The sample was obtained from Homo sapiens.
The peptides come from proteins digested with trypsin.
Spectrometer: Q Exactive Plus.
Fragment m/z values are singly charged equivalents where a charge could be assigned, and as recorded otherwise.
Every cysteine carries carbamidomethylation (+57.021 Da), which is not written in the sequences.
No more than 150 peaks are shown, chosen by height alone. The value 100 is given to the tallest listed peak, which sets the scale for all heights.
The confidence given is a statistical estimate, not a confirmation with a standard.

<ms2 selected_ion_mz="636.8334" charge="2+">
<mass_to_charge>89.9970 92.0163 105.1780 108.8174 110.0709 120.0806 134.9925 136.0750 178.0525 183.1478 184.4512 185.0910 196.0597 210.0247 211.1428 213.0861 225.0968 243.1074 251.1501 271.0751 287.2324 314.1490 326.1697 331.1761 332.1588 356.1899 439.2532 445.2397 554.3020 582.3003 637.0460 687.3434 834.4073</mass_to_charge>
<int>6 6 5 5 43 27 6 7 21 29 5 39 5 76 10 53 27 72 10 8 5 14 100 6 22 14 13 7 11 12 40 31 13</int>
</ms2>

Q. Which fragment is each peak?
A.
- 243.1074: y2 +HS
- 356.1899: y3 +I
- 687.3434: y6 +PSF
- 834.4073: y7 +F
- 213.0861: b2 +DP
- 326.1697: b3 +I
- 439.2532: b4 +L
- 225.0968: y2-H2O
- 185.0910: a2
- 183.1478: int. PI-CO
- 211.1428: int. PI
- 251.1501: int. IH
- 314.1490: int. FPS-H2O
- 332.1588: int. FPS
- 445.2397: int. LFPS
- 582.3003: int. PSFIH
- 110.0709: imm(H)
- 120.0806: imm(F)

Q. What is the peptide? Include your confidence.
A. DPILFPSFIHS 0.99

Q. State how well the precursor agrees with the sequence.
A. The error is -2.2 ppm, given a calculated m/z of 636.8348.

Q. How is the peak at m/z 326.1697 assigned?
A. Assignment for m/z 326.1697: b3, i.e. the first 3 residues (DPI), charge 1+.

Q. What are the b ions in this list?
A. b2, b3 and b4.

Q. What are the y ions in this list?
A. y2, y3, y6 and y7.